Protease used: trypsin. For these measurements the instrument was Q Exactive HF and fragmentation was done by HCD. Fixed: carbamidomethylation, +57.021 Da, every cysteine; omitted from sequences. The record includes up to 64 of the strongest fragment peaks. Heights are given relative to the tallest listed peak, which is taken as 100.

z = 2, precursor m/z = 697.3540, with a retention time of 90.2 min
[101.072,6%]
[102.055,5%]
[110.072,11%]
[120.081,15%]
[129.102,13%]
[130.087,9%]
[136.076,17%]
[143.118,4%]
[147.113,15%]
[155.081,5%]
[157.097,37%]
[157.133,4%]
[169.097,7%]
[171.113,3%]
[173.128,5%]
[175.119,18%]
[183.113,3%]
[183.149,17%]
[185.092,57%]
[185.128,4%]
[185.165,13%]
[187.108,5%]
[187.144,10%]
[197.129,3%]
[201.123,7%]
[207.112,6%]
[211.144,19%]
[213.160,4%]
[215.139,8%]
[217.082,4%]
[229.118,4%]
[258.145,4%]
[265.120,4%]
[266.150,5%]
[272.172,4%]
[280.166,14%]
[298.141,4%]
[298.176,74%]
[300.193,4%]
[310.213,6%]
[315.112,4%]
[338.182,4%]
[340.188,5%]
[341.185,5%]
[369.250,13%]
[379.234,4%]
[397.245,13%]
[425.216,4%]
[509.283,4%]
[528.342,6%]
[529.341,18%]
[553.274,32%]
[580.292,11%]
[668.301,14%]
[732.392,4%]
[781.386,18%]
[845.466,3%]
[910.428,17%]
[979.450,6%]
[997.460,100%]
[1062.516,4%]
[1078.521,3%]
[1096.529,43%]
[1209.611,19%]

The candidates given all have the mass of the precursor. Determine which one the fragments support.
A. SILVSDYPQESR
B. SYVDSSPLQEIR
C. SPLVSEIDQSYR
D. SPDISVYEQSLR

Candidate C. b and y ions matched in the spectrum: 2 for A, 1 for B, 13 for C and 3 for D.

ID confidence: 0.99
What each peak is:
175.119  y1
338.182  y2
425.216  y3
553.274  y4
668.301  y5
781.386  y6
910.428  y7
997.460  y8
1096.529  y9
1209.611  y10
185.092  b2
298.176  b3
397.245  b4
979.450  y8-18
1078.521  y9-18
280.166  b3-18
379.234  b4-18
157.097  a2
369.250  a4
169.097  VS-18 internal
183.149  PL-28 internal
185.165  LV-28 internal
187.108  VS internal
201.123  ID-28 internal
211.144  PL internal
213.160  LV internal
217.082  SE internal
229.118  ID internal
300.193  LVS internal
310.213  PLV internal
101.072  imm(Q)
102.055  imm(E)
136.076  imm(Y)